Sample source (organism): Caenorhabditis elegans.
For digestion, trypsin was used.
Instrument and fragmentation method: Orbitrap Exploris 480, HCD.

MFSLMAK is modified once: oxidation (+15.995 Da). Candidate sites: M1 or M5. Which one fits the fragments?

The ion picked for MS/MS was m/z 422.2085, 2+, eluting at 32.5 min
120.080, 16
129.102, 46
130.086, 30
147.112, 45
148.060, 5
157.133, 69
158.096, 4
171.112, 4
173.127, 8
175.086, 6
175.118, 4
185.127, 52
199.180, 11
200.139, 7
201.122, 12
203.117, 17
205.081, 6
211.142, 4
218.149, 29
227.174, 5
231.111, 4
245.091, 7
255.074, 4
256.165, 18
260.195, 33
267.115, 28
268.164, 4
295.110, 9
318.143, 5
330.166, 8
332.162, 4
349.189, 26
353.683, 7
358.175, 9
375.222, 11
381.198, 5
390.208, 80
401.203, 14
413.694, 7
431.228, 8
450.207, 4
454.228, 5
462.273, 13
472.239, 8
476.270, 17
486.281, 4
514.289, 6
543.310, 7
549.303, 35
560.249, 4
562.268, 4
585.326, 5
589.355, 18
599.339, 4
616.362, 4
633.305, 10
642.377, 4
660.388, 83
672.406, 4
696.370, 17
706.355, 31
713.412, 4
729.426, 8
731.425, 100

Localized to M1: M[Oxidation]FSLMAK. For y3 at 349.189, y5 at 549.303 and y6 at 696.370, M1 gives a match and placement on M5 gives none.

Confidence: 99%
Identified fragments:
ion	m/z
Imm-F	120.080
y1-H2O	129.102
y1-NH3	130.086
y1	147.112
y2-H2O	200.139
y2-NH3	201.122
y2	218.149
b2-CH4SO	231.111
a2	267.115
b2	295.110
b3-CH4SO	318.143
y3-NH3	332.162
y3	349.189
precursor-CH4SO²⁺	390.208
precursor-NH3²⁺	413.694
b4-CH4SO	431.228
y4	462.273
y5	549.303
b5-CH4SO	562.268
b6-CH4SO	633.305
y6	696.370